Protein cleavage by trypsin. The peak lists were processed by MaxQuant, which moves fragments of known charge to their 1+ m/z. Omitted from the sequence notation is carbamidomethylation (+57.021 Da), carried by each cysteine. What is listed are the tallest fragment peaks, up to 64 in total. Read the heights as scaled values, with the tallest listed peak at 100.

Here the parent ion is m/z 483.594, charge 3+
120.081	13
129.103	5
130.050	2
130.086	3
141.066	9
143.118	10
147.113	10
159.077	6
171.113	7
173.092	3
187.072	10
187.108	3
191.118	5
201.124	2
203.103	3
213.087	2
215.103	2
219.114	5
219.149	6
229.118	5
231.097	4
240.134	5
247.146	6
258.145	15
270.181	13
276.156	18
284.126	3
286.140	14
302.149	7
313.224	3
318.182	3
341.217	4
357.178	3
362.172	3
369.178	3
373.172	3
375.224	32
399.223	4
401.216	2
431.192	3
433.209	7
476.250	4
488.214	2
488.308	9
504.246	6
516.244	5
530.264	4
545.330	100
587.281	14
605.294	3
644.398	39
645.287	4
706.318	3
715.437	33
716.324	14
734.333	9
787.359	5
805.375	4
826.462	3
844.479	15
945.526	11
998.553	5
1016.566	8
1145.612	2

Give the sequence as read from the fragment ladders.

Precursor: m/z 483.594; charge: 3+; neutral mass: 1447.760 Da.

The y-ion series, read from the C-terminus, with a start of 19.018 (water plus a proton):
y1 147.113: +128.095 = K
y2 276.156: +129.043 = E
y3 375.224: +99.068 = V
y4 488.308: +113.084 = L/I
y5 545.330: +57.022 = G
y6 644.398: +99.068 = V
y7 715.437: +71.039 = A
y8 844.479: +129.042 = E
y9 945.526: +101.047 = T
y10 1016.566: +71.040 = A
The whole peptide (MH+) lies 432.20 above the last y ion, matching a gap, left open

b series from the N-terminal end, starting value H+ (1.007):
b? 187.072: +186.065 = a gap (could be W, or A + D, or E + G, in either order)
b? 286.140: +99.068 = V
b? 433.209: +147.069 = F
b? 504.246: +71.037 = A
b? 605.294: +101.048 = T
b? 734.333: +129.039 = E
b? 805.375: +71.042 = A

Together the steps give [gap 186.065]VFATEAVGLVEK, with each open stretch written as its mass. L stands for leucine or isoleucine, which have the same mass.

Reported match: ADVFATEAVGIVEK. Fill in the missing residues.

186.065 Da is AD, whose residues add up to 186.064.
Whole peptide: calculated 1447.756 Da, measured 1447.760.

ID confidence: very high, 99%
Ions assigned:
imm. F 120.081
y1-H2O+ 129.103
y1-NH3+ 130.086
int(AV-CO) 143.118
y1+ 147.113
a2+ 159.077
int(AV) 171.113
int(AT) 173.092
b2+ 187.072
int(DV-CO) 187.108
int(FA-CO) 191.118
int(VE-CO) 201.124
int(TE-CO) 203.103
int(TE-H2O) 213.087
int(DV) 215.103
int(FA) 219.114
int(VF-CO) 219.149
int(VE) 229.118
int(TE) 231.097
int(VF) 247.146
a3+ 258.145
int(VGI) 270.181
y2+ 276.156
b3+ 286.140
int(VFA) 318.182
int(AVGI) 341.217
int(EAVG) 357.178
int(DVF) 362.172
int(ATEA) 373.172
y3+ 375.224
int(GIVE) 399.223
b4+ 433.209
a5+ 476.250
y4+ 488.308
b5+ 504.246
y5+ 545.330
b6-H2O+ 587.281
b6+ 605.294
y6+ 644.398
y7+ 715.437
b7-H2O+ 716.324
b7+ 734.333
b8-H2O+ 787.359
b8+ 805.375
y8-H2O+ 826.462
y8+ 844.479
y9+ 945.526
y10-H2O+ 998.553
y10+ 1016.566
y11-H2O+ 1145.612